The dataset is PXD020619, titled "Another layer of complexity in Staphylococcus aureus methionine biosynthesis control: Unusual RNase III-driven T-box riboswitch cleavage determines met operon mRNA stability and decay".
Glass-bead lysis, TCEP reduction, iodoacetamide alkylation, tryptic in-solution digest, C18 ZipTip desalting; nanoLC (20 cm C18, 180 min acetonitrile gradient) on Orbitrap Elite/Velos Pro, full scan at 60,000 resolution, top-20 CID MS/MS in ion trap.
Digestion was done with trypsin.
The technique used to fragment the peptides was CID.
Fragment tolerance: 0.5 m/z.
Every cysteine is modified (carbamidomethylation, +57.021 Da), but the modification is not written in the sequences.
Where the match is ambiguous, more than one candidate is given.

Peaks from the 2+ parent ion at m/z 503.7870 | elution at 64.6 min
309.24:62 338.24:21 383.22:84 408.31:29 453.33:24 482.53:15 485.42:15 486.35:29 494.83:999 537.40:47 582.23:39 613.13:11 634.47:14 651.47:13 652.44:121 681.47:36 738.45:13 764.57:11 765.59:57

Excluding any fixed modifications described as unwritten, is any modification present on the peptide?
Yes. Modification(s): a heavy SILAC label on K9.

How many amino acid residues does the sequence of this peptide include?
It contains 9 residues.

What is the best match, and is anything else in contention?
QLLDEVGPK(+8) - 99%

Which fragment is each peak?
309.24 y3
408.31 y4
537.40 y5
652.44 y6
765.59 y7
383.22 y7(2+)
338.24 b3-17
453.33 b4-17
582.23 b5-17
681.47 b6-17
738.45 b7-17
494.83 precursor-18(2+)